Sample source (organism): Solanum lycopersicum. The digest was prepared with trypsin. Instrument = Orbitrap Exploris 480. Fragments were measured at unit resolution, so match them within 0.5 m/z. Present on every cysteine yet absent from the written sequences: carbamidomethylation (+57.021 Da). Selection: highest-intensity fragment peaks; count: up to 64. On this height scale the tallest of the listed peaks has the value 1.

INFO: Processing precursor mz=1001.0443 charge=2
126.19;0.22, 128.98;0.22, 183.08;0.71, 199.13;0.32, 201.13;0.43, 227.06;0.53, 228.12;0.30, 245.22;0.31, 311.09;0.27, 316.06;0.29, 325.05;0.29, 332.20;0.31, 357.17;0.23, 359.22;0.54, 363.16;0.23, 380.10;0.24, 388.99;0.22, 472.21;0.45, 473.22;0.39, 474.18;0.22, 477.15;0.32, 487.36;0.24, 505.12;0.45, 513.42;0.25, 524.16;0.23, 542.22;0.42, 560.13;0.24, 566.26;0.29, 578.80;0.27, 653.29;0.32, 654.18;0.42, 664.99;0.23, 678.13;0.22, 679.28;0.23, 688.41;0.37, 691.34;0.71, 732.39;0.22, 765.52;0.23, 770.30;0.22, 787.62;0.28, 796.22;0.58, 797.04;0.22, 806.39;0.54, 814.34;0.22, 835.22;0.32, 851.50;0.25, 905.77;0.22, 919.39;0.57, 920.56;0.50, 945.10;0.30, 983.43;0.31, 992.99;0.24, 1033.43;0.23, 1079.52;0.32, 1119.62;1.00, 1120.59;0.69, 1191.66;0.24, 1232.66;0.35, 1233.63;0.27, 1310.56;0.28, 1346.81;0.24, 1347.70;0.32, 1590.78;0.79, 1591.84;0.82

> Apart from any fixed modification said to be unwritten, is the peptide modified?
No reportable modification.

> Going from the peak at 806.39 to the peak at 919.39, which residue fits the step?
The difference is 113.00, which corresponds to leucine or isoleucine (L/I), residue mass 113.08.

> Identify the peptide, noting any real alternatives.
TVPLPFNLSILDWAASTR, probability 99%

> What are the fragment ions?
1119.62 y_10; 1591.84 y_14 M+1; 1590.78 y_14; 183.08 b_2-18; 691.34 y_6; 1120.59 y_10 M+1; 796.22 y_14(2+); 919.39 y_8; 806.39 y_7; 505.12 y_5; 201.13 b_2; 1232.66 y_11; 1233.63 y_11 M+1; 992.99 parent-17(2+); 1346.81 y_12; 664.99 y_12-18(2+); 363.16 y_3

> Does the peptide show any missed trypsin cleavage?
No, none.

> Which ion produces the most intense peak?
At m/z 1119.62: y_10, corresponding to the last 10 residues (SILDWAASTR), charge 1+.